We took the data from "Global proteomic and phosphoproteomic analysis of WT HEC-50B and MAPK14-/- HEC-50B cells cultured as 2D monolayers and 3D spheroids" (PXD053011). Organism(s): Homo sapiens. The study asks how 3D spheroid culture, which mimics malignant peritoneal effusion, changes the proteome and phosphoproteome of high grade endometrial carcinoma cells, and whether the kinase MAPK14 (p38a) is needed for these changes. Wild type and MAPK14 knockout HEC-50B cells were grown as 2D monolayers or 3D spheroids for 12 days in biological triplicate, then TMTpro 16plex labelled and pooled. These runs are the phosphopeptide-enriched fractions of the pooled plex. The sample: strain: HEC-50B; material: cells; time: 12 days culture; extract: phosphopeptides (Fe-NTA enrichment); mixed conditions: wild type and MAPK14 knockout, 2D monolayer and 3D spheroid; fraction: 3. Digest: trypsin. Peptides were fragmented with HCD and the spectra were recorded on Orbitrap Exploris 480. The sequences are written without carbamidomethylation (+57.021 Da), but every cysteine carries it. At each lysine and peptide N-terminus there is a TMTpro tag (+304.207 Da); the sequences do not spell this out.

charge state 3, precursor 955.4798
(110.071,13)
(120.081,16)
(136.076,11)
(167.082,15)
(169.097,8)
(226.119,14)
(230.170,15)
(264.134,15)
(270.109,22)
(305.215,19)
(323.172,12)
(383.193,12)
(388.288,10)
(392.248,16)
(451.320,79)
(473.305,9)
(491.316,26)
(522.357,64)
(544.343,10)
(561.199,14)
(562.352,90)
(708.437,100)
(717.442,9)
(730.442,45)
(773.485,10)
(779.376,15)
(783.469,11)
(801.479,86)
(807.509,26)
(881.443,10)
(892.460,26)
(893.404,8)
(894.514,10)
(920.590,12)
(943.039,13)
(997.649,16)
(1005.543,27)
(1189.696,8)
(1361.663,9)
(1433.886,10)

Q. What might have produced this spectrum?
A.
  SVAPAAPTSCDFS[+79.9663]PGDLVWAK, probability 90%

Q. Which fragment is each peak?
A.
708.437	y3
562.352	b3
801.479	b6
451.320	y1
522.357	y2
730.442	b5
491.316	b2
807.509	y4
270.109	PGD internal
305.215	cleaved tag
120.081	imm(F)
392.248	b1
561.199	PTSCD internal
383.193	PGDL internal
920.590	y5
783.469	b6-H2O
544.343	b3-H2O
773.485	a6
473.305	b2-H2O
1361.663	b11
169.097	AP internal
1189.696	y8